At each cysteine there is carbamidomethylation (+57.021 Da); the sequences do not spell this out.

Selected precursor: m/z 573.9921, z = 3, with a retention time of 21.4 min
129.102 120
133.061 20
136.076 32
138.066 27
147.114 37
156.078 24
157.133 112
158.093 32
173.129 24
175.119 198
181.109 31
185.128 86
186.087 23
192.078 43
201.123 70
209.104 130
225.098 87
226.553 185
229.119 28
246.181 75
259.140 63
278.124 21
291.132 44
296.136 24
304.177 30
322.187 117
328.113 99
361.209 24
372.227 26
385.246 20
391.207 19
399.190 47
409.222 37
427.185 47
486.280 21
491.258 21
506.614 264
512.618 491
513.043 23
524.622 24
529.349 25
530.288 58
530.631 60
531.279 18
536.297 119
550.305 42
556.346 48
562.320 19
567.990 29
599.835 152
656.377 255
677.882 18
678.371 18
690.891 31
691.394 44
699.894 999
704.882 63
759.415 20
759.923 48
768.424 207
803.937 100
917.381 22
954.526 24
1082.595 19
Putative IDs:
* IAHSIVQNRPINTTR: very strong, 99%
Share of listed intensity explained: 68%
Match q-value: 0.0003
Organism: Fervidobacterium pennivorans
Order taken from the database: Q7-I11, N12-T14
Fragment annotation:
mz,ion
699.894,y12(2+)
512.618,y13(3+)
656.377,y11(2+)
768.424,y13(2+)
175.119,y1
599.835,y10(2+)
209.104,int AH
536.297,y14(3+)
322.187,b3
157.133,a2
803.937,y14(2+)
225.098,int HS
185.128,b2
201.123,int SI
259.140,y2-NH3
691.394,y12-H2O(2+) M+1
550.305,y9(2+)
409.222,b4
158.093,y1-NH3
181.109,int AH-CO
690.891,y12-H2O(2+)
304.177,b3-H2O
567.990,precursor-H2O(3+)
173.129,int SI-CO
296.136,int AHS
278.124,int AHS-H2O
491.258,y4
759.415,y13-H2O(2+)
391.207,b4-H2O

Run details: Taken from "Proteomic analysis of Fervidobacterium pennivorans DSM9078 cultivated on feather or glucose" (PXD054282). The biological source of the sample is Fervidobacterium pennivorans DSM 9078. The study asks which enzymes the thermophilic anaerobe Fervidobacterium pennivorans DSM 9078 uses to degrade chicken feather keratin. Cells were grown with feather or glucose as the sole carbon source, and both the cellular proteome and the exoproteome were analysed by label-free shotgun proteomics. The sample: strain: DSM 9078; genome: CP003260. The digest was prepared with trypsin. The experiment used Orbitrap Exploris 480 as its mass spectrometer.